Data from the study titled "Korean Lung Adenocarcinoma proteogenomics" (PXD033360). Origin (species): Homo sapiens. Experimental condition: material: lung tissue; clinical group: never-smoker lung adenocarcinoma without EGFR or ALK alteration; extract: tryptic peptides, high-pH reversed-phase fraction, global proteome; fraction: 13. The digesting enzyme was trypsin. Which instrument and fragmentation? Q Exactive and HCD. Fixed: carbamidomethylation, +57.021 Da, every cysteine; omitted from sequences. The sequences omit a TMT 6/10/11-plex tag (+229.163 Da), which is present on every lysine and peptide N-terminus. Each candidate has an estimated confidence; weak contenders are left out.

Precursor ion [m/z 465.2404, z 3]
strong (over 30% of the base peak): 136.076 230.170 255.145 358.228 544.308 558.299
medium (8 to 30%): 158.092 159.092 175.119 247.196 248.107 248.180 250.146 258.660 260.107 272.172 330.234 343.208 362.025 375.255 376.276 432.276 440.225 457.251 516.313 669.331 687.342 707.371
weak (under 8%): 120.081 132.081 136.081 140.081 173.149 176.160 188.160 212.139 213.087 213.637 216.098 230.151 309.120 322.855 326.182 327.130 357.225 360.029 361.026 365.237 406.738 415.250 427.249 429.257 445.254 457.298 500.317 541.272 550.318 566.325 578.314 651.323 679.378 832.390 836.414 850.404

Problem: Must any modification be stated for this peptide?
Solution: No, none.

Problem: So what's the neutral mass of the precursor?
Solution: 1392.699 Da [(m/z − 1.00728) × 3].

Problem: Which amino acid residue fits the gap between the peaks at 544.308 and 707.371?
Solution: It works out to 163.063, which fits tyrosine (Y) (residue mass 163.063).

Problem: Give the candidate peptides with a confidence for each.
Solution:
- QWYETNAPR [confident]

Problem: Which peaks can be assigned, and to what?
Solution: imm. Y 136.08, y1-NH3 158.09, imm. W 159.09, y1 175.12, int(TN) 216.10, tag ion 230.17, y2-NH3 255.15, y2 272.17, y3-NH3 326.18, a1 330.23, y3 343.21, b1 358.23, y4-NH3 440.23, y4 457.25, a2 516.31, y5-NH3 541.27, b2 544.31, y5 558.30, y6-H2O 669.33, a3 679.38, y6 687.34, b3 707.37, y7-H2O 832.39, b4 836.41, y7 850.40